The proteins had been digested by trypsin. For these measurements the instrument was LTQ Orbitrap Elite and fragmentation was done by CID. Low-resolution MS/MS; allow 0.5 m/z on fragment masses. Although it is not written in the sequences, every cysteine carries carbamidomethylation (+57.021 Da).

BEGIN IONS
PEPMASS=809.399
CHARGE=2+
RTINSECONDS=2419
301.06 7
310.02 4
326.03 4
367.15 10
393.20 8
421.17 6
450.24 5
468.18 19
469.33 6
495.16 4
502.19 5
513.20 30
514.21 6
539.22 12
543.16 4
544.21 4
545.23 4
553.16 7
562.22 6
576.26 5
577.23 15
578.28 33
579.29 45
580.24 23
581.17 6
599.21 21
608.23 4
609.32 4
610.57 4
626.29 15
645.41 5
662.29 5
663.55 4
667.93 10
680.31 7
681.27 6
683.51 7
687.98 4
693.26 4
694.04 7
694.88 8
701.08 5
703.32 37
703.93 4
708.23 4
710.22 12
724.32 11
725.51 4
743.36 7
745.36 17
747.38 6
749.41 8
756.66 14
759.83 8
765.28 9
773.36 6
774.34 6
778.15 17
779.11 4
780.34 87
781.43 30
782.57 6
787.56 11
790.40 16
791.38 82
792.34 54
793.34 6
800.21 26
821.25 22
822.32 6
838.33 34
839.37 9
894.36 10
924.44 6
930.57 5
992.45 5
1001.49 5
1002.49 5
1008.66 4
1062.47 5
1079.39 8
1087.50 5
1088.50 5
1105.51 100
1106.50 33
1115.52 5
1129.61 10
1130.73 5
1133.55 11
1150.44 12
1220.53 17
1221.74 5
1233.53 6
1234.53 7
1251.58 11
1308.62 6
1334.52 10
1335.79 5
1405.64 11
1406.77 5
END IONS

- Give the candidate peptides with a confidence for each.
  VLANDPNNPGSATGKY (near certain, 99%)

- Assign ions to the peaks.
  310.02,y2+
367.15,y3+
468.18,y4+
539.22,y5+
626.29,y6+
780.34,y8+
894.36,y9+
1105.51,y11+
1220.53,y12+
1334.52,y13+
667.93,y13++
1405.64,y14+
703.32,y14++
759.83,y15++
513.20,b5+
724.32,b7+
838.33,b8+
992.45,b10+
1079.39,b11+
1150.44,b12+
1251.58,b13+
1308.62,b14+
450.24,y4-H2O+
608.23,y6-H2O+
1087.50,y11-H2O+
495.16,b5-H2O+
821.25,b8-NH3+
1062.47,b11-NH3+
1133.55,b12-NH3+
1233.53,b13-H2O+
1234.53,b13-NH3+
800.21,parent-H2O++
469.33,y4+ iso1
514.21,b5+ iso1
725.51,b7+ iso1
781.43,y8+ iso1
822.32,b8-NH3+ iso1
839.37,b8+ iso1
1106.50,y11+ iso1
1406.77,y14+ iso1